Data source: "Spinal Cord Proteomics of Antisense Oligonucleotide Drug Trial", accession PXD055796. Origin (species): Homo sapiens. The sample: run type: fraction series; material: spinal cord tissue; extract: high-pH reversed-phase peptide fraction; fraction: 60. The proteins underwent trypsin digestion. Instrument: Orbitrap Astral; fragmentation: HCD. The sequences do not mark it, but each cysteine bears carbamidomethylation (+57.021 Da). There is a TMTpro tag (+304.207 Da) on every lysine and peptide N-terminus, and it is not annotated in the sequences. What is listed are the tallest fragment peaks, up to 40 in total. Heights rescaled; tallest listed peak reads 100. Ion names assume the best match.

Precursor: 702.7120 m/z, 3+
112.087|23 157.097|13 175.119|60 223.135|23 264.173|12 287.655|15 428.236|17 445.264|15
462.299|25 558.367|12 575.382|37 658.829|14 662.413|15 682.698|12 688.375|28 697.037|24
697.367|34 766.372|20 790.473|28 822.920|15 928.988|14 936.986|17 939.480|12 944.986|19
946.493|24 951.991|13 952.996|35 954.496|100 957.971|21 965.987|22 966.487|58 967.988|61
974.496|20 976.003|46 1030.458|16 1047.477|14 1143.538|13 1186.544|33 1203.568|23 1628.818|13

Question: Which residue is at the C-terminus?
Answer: Arginine, i.e. R.

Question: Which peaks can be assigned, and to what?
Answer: 112.09 (imm(R-NH3)) | 157.10 (int(GV)) | 175.12 (y1) | 223.14 (y3^2) | 287.66 (y4^2) | 428.24 (y3-NH3) | 445.26 (y3) | 462.30 (b1) | 575.38 (b2) | 658.83 (y11^2) | 662.41 (b3) | 697.04 (precursor-NH3^3) | 697.37 (precursor-NH3^3 isotope) | 766.37 (y13^2) | 790.47 (b4) | 822.92 (y14^2) | 1030.46 (y8-NH3) | 1047.48 (y8) | 1186.54 (y10-NH3) | 1203.57 (y10)

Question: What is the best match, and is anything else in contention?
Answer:
1. R[Deamidated]LSQIGVENTEENRR (good, 90%)

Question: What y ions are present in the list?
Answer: y1, y3, y4, y8, y10, y11, y13 and y14.

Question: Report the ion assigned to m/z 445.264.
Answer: m/z 445.264 is due to y3, that is, the last 3 residues (NRR), charge 1+.

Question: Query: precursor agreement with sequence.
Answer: By calculation the m/z is 702.7123, which means an error of -0.4 ppm.

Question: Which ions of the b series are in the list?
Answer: b1, b2, b3 and b4.